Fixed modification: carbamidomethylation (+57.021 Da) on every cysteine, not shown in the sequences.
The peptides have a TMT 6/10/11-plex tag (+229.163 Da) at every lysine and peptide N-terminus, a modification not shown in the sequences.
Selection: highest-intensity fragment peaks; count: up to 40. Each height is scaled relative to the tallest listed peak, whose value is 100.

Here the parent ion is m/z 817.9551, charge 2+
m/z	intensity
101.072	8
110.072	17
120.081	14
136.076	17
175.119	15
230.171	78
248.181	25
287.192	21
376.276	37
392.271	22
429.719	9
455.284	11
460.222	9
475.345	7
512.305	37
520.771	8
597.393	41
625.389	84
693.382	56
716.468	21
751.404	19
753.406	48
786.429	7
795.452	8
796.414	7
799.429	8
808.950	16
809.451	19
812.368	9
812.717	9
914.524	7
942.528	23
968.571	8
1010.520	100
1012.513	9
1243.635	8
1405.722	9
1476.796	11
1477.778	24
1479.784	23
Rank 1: GPAGIP(ox)GFP(ox)GM(ox)K
Confidence in the match: 0.75
Fragment assignments: 120.081: F immonium | 230.171: tag ion | 287.192: b1 | 376.276: y1 | 455.284: b3 | 512.305: b4 | 597.393: a5 | 625.389: b5 | 693.382: y4 | 795.452: b7 | 808.950: parent-H2O²⁺ | 809.451: parent-H2O²⁺ M+1 | 942.528: b8 | 1010.520: y7

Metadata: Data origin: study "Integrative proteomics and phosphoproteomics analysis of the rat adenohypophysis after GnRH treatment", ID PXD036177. Biological source: Rattus norvegicus. Recorded for this sample: material: adenohypophysis; multiplexed conditions: negative control and GnRH (gonadorelin) treated. The protease here was trypsin. Acquired on Q Exactive HF with HCD.